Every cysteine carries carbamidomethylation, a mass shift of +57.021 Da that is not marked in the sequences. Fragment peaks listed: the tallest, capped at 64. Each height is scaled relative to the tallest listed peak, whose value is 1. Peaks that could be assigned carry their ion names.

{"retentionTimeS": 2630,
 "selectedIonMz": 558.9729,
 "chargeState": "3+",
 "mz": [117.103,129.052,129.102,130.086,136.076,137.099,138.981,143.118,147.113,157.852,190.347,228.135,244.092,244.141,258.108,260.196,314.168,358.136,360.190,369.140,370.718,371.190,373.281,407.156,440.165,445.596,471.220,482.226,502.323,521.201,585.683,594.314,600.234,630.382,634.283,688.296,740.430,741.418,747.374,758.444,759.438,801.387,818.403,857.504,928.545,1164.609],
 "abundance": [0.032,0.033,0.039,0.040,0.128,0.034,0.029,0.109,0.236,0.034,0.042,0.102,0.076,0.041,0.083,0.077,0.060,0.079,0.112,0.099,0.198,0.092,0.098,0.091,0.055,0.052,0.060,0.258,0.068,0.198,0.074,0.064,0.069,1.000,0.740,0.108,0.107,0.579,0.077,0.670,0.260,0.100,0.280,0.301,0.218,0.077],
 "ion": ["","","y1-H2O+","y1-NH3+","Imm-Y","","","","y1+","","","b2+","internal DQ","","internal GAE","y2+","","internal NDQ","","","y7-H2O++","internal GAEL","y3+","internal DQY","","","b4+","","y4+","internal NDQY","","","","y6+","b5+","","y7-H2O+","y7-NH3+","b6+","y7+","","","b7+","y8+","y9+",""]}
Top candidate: INDQYIAVQGAELIK
Match probability: 0.99
Formula: C75H123N19O24; Monoisotopic mass: 1673.8988 Da; Error: -1.2 ppm; Cleavages seen: 11 of 14; Protein: Transmembrane protein 168 (TMEM168, Q9H0V1); Position in protein: 559-573; Measured neutral mass: 1673.897 Da; Stretches of unproven order: I1-N2, D3-Q4, G10-A11

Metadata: The sample was obtained from Homo sapiens. Digestion protease: trypsin. MS/MS fragmentation: HCD.